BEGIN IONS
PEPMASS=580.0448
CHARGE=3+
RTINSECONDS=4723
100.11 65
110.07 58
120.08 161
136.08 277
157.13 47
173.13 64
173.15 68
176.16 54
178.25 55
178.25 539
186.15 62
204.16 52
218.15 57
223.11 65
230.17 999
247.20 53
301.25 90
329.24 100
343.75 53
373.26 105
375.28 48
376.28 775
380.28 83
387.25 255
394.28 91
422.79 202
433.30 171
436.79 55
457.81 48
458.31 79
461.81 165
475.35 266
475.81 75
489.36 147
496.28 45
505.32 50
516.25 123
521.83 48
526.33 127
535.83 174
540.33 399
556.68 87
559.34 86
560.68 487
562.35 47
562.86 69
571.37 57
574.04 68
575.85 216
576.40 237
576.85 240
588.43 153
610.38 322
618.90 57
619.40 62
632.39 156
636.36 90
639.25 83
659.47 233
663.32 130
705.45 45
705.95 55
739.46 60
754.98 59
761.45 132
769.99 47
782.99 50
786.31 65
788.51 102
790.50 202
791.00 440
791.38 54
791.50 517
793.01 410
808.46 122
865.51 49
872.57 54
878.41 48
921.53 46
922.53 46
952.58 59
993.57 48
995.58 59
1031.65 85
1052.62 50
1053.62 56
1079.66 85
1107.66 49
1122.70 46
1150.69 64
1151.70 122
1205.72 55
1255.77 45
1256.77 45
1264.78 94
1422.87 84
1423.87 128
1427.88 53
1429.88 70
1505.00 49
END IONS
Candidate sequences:
#1 [+229.1629]-VK[+229.1629]TYEAIVK[+229.1629] 99%
Precursor mass error: +6.7 ppm
Share of listed intensity explained: 34%
Bond coverage: 8 of 8
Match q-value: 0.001
Protein's organism: Desulfitobacterium hafniense
Observed mass: 1737.113 Da
Stretches of unproven order: none
Assigned peaks: 136.08 (imm Y), 230.17 (whole tag), 301.25 (a1), 329.24 (b1), 343.75 (b2++), 376.28 (y1), 394.28 (b3++), 475.35 (y2), 475.81 (b4++), 540.33 (b5++), 574.04 (p-H2O+++), 575.85 (b6++), 588.43 (y3), 632.39 (b7++), 659.47 (y4), 705.45 (y8++), 705.95 (y8++ M+1), 788.51 (y5), 1052.62 (y7), 1053.62 (y7 M+1), 1079.66 (b5), 1122.70 (a6), 1150.69 (b6)

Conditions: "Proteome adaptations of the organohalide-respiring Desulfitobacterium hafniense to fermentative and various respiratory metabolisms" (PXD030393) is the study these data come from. The sample material stems from Desulfitobacterium hafniense DCB-2. Experimental condition: strain: DCB-2; material: cells; extract: OFF-Gel peptide fraction; fraction: 11. Peptides were generated by digestion with trypsin. Instrument: Orbitrap Fusion Lumos (fragmentation by HCD).